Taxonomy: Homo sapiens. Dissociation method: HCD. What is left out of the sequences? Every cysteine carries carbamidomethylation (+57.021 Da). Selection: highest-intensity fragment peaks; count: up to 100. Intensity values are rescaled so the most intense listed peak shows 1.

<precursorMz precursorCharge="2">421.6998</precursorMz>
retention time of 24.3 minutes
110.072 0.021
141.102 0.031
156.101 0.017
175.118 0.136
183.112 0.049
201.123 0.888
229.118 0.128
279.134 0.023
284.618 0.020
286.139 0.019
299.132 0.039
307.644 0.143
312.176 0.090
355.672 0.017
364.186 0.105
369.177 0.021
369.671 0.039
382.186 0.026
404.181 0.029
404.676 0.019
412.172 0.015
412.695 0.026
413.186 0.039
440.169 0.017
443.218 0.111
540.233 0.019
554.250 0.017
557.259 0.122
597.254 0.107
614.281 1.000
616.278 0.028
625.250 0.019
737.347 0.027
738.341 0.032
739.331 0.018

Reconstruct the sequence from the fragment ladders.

The precursor ion at m/z 421.6998 carries charge 2+, so its neutral mass is 841.385 Da.

y series | from C-terminus | start H2O + H+ (19.018):
y1 175.118: +156.100 = R
y2 312.176: +137.058 = H
y3 443.218: +131.042 = M
y4 557.259: +114.041 = N
y5 614.281: +57.022 = G
Last y ion to MH+: 228.11 = a gap (could be D + L/I, or E + V, or M + P, in either order)

The b ions, taken from the N-terminus, build up from a proton (1.007):
b2 229.118: +228.111 = a gap (could be D + L/I, or E + V, or M + P, in either order)
b3 286.139: +57.021 = G

Together the steps give {228.111}GNMHR, with each open stretch written as its mass.

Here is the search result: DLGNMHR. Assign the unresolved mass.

Gap 228.111 -> DL (228.111)
Whole peptide: calculated 841.386 Da, measured 841.385.

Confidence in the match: 0.99
Peak annotations: 110.072 is immonium H | 175.118 is y1 | 201.123 is a2 | 229.118 is b2 | 279.134 is y4²⁺ | 286.139 is b3 | 299.132 is y5-NH3²⁺ | 307.644 is y5²⁺ | 312.176 is y2 | 355.672 is y6-NH3²⁺ | 364.186 is y6²⁺ | 412.695 is p-H2O²⁺ | 413.186 is p-NH3²⁺ | 440.169 is int. GNMH | 443.218 is y3 | 540.233 is y4-NH3 | 557.259 is y4 | 597.254 is y5-NH3 | 614.281 is y5